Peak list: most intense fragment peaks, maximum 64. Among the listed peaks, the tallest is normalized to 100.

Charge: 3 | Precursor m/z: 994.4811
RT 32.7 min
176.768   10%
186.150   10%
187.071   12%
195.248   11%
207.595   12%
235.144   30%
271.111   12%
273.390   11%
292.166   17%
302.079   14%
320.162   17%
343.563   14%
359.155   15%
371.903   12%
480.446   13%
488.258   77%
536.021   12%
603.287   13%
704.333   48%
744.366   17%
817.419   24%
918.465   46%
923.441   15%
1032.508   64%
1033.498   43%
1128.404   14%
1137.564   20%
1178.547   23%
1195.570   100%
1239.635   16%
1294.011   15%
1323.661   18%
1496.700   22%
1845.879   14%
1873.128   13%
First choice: VYGEGQKDFISGVDYKYNTITDAQNR - 90%
Modified residues: none
Formula: C131H197N35O45
Bonds covered: 10 of 25
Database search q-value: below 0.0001
Organism: Flavobacterium johnsoniae
Observed mass: 2980.421 Da
Fragment matches: 187.07 internal GE, 235.14 a2, 292.17 a3, 320.16 b3, 359.16 internal SGVD, 488.26 y4, 603.29 y5, 704.33 y6, 744.37 b7-H2O, 817.42 y7, 918.47 y8, 1032.51 y9, 1137.56 b10, 1178.55 y10-NH3, 1195.57 y10, 1323.66 y11

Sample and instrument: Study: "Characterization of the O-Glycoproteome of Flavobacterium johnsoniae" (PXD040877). The sample originates from Flavobacterium johnsoniae UW101. Experimental condition: strain: UW101; extract: SDS-PAGE gel bands, trypsin digest. Digestion enzyme: trypsin. Mass spectrometer: Orbitrap Fusion Lumos.